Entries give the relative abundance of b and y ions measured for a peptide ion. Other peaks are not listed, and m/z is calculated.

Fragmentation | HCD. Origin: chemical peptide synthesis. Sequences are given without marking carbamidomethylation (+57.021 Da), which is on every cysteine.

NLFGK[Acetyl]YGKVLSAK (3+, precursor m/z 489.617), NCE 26
147.11; 2 "y1"
218.15; 1 "y2"
228.13; 9 "b2"
305.18; 2 "y3"
375.20; 6 "b3"
418.27; 2 "y4"
433.26; 2 "y8^2"
517.33; 1 "y5"
518.31; 4 "y9^2"
546.82; 33 "y10^2"
620.36; 100 "y11^2"
625.35; 4 "b11^2"
676.90; 5 "y12^2"
702.45; 4 "y7"
865.51; 5 "y8"

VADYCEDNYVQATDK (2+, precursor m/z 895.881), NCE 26
147.11; 11 "y1"
171.11; 27 "b2"
262.14; 26 "y2"
286.14; 92 "b3"
363.19; 45 "y3"
434.22; 73 "y4"
449.20; 18 "b4"
527.25; 1 "y9^2"
562.28; 75 "y5"
609.23; 15 "b5"
661.35; 50 "y6"
671.78; 30 "y11^2"
738.28; 9 "b6"
753.31; 25 "y12^2"
810.83; 5 "y13^2"
824.41; 28 "y7"
846.35; 7 "y14^2"
853.30; 10 "b7"
938.46; 34 "y8"
967.35; 6 "b8"
1053.48; 68 "y9"
1130.41; 16 "b9"
1182.53; 91 "y10"
1229.48; 9 "b10"
1342.56; 100 "y11"
1357.54; 4 "b11"
1428.57; 3 "b12"
1505.62; 25 "y12"
1529.62; 1 "b13"
1620.65; 22 "y13"
1691.69; 5 "y14"

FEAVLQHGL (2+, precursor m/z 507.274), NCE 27
189.12; 1 "y2"
277.12; 100 "b2"
284.17; 2 "y5^2"
326.18; 41 "y3"
333.70; 2 "y6^2"
348.16; 42 "b3"
369.22; 2 "y7^2"
441.73; 1 "b8^2"
447.22; 6 "b4"
454.24; 11 "y4"
567.32; 30 "y5"
666.39; 17 "y6"
737.43; 62 "y7"
866.47; 10 "y8"

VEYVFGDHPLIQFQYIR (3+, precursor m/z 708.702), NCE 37
175.12; 19 "y1"
229.12; 96 "b2"
288.20; 5 "y2"
392.18; 21 "b3"
451.27; 10 "y3"
579.32; 10 "y4"
589.34; 8 "y9^2"
657.87; 6 "y10^2"
726.39; 17 "y5"
743.89; 4 "y12^2"
817.43; 13 "y13^2"
837.42; 4 "b14^2"
854.45; 25 "y6"
866.96; 4 "y14^2"
948.49; 4 "y15^2"
967.54; 19 "y7"
1080.62; 13 "y8"
1177.67; 100 "y9"
1314.73; 7 "y10"
1429.76; 1 "y11"
1486.78; 4 "y12"
1633.85; 3 "y13"

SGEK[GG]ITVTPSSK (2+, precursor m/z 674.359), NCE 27
145.06; 3 "b2"
147.11; 5 "y1"
234.14; 5 "y2"
274.10; 5 "b3"
321.18; 3 "y3"
418.23; 69 "y4"
516.24; 39 "b4"
519.28; 55 "y5"
537.81; 29 "y9^2"
602.33; 10 "y10^2"
618.35; 19 "y6"
629.33; 44 "b5"
630.84; 7 "y11^2"
719.39; 100 "y7"
730.37; 10 "b6"
829.44; 21 "b7"
832.48; 66 "y8"
930.49; 24 "b8"
1027.54; 1 "b9"
1074.62; 11 "y9"
1114.57; 2 "b10"

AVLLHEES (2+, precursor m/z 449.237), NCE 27
106.05; 11 "y1"
171.11; 47 "b2"
284.20; 5 "b3"
364.14; 2 "y3"
364.18; 8 "y6^2"
413.72; 3 "y7^2"
501.19; 42 "y4"
534.34; 1 "b5"
614.28; 27 "y5"
663.38; 3 "b6"
727.36; 100 "y6"
792.43; 6 "b7"
826.43; 5 "y7"

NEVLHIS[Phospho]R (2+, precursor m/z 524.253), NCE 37
175.12; 16 "y1"
244.09; 100 "b2"
343.16; 47 "b3"
456.25; 2 "b4"
592.26; 2 "y4"
593.30; 3 "b5"
705.34; 2 "y5"

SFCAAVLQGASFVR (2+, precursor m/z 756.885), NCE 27
175.12; 8 "y1"
235.11; 10 "b2"
274.19; 5 "y2"
395.14; 17 "b3"
421.26; 7 "y3"
466.18; 11 "b4"
508.29; 15 "y4"
537.21; 24 "b5"
579.32; 7 "y5"
636.35; 50 "y6"
639.83; 8 "y12^2"
749.37; 6 "b7"
764.40; 56 "y7"
877.49; 100 "y8"
934.45; 2 "b9"
976.56; 65 "y9"
1047.59; 51 "y10"
1118.63; 35 "y11"
1278.66; 13 "y12"

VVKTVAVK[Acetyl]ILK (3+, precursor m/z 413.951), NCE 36
147.11; 88 "y1"
199.14; 22 "b2"
260.20; 93 "y2"
327.24; 6 "b3"
373.28; 42 "y3"
428.29; 16 "b4"
543.39; 100 "y4"
598.39; 28 "b6"
642.45; 39 "y5"
697.46; 5 "b7"
713.49; 31 "y6"
812.56; 17 "y7"
913.61; 31 "y8"

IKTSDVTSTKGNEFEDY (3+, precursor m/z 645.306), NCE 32
182.08; 100 "y1"
242.19; 23 "b2"
297.11; 69 "y2"
343.23; 8 "b3"
373.21; 2 "b7^2"
426.15; 2 "y3"
430.27; 2 "b4"
545.29; 12 "b5"
616.83; 5 "b12^2"
644.36; 16 "b6"
681.35; 22 "b13^2"
745.41; 8 "b7"
754.88; 7 "b14^2"
819.40; 7 "b15^2"
832.44; 3 "b8"
876.92; 15 "b16^2"
933.49; 3 "b9"
1061.58; 2 "b10"
1189.50; 1 "y10"

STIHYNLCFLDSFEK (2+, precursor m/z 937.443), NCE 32
147.11; 36 "y1"
189.09; 12 "b2"
276.16; 30 "y2"
423.22; 27 "y3"
439.23; 82 "b4"
495.23; 6 "b8^2"
510.26; 83 "y4"
523.24; 3 "y8^2"
568.76; 4 "b9^2"
602.29; 39 "b5"
625.28; 47 "y5"
682.82; 2 "b11^2"
716.34; 31 "b6"
738.37; 26 "y6"
786.86; 100 "y12^2"
829.42; 35 "b7"
843.40; 11 "y13^2"
885.44; 27 "y7"
989.45; 27 "b8"
1045.47; 46 "y8"
1136.52; 31 "b9"
1158.55; 32 "y9"
1249.60; 11 "b10"
1272.59; 78 "y10"
1364.63; 17 "b11"
1435.66; 98 "y11"
1451.66; 9 "b12"
1572.72; 20 "y12"
1727.77; 3 "b14"